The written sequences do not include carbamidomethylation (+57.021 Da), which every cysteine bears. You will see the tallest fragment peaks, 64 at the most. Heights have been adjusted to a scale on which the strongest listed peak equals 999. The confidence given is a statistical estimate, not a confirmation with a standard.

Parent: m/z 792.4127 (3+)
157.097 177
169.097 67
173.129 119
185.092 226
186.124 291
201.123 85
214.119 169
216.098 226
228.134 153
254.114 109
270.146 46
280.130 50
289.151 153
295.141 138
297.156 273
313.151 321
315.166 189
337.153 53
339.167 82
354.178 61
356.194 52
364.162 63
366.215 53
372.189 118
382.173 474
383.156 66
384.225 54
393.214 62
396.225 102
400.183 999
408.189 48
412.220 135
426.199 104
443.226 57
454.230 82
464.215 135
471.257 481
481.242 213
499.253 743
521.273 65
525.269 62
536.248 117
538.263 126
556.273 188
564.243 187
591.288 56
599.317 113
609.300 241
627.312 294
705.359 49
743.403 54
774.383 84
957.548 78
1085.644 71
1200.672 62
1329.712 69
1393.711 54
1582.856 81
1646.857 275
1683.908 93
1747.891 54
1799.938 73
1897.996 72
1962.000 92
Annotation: 1393.711 y12, 1646.857 y15 +PGV, 1747.891 y16 +T, 1962.000 y18 +VD, 214.119 b2 +NV, 315.166 b3 +T, 957.548 y9-CH4SO, 1085.644 y10-CH4SO, 1200.672 y11-CH4SO, 1329.712 y12-CH4SO, 1582.856 y15-CH4SO, 1683.908 y16-CH4SO, 1897.996 y18-CH4SO, 297.156 b3-H2O, 396.225 b4-H2O, 186.124 a2
Proposed peptide: NVTVVDTPGVEDKM(ox)GNKTVSRL 90%
Molecular formula: C99H171N29O36S | Error: +0.0 ppm | Explained intensity: 21% | Bond coverage: 6 of 21 | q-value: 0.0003 | Species: Caenorhabditis elegans | Residues whose order the peaks leave open: N1-V2, V5-D6, P8-V10, E11-L22

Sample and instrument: Organism: Caenorhabditis elegans. Experimental condition: strain: syp-4::ha(ie29); gfp::cosa-1(meIs8); genotype: HA-tagged SYP-4, GFP-tagged COSA-1; material: meiotic nuclei from germline; time: young adult (48 hours after L1); medium: peptone-enriched nematode growth medium with E. coli OP50; treatment: bait: anti-HA antibody (SYP-4::HA); extract: anti-HA immunoprecipitation, in-gel digestion. Protease: chymotrypsin.